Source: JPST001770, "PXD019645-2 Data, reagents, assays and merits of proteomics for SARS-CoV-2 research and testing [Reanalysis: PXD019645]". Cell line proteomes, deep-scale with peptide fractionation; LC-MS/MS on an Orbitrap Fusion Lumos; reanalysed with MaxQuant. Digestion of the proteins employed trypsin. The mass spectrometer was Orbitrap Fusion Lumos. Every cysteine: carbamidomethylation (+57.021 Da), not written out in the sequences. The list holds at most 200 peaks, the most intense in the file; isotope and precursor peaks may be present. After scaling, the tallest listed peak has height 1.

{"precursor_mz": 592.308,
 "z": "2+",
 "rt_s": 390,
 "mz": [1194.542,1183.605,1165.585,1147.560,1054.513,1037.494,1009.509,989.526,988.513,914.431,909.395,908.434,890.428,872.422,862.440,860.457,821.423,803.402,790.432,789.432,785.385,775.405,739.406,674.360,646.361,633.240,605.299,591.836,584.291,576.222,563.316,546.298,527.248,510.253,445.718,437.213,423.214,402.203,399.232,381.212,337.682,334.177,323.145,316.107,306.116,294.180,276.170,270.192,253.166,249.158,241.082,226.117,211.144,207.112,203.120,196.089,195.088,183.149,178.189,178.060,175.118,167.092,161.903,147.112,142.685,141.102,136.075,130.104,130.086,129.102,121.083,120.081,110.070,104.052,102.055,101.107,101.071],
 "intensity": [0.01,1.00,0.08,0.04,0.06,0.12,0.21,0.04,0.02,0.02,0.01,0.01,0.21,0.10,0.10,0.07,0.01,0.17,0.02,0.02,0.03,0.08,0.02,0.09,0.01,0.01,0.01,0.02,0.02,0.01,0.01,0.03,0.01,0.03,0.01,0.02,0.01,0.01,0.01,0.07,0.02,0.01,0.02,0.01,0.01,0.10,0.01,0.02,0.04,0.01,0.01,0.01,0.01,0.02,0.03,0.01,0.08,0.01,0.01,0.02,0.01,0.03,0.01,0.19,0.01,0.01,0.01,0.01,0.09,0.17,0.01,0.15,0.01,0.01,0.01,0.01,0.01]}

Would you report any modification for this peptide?
None to report.

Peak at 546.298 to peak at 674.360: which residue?
The distance between the peaks is 128.062, which fits the residue mass of glutamine (Q), 128.059.

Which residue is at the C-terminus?
Residue: lysine (K).

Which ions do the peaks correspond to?
mz,ion
101.071,immonium Q
101.107,immonium K
102.055,immonium E
120.081,immonium F
121.083,immonium F 13C
129.102,y1-H2O
130.086,y1-NH3
130.104,y1-H2O 13C
147.112,y1
253.166,b2-NH3
270.192,b2
276.170,y2-H2O
294.180,y2
337.682,b5++
381.212,y3
399.232,b3
402.203,b6++
437.213,b7-NH3++
445.718,b7++
510.253,y4
527.248,y8-NH3++
546.298,b4
646.361,a5
674.360,b5
775.405,a6
785.385,y6
803.402,b6
862.440,a7
872.422,b7-H2O
890.428,b7
914.431,y7
1009.509,a8
1037.494,b8
1183.605,precursor

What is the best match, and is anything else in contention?
LREFQESFK
Reliability: very strong, 99%
Alternatives: none close

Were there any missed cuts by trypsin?
Total missed: 1 (after R2).

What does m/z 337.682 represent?
At m/z 337.682 the ion is b5++, which denotes the first 5 residues (LREFQ), charge 2+.

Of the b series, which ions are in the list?
b2, b3, b4, b5, b6, b7 and b8.

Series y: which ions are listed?
y1, y2, y3, y4, y6 and y7.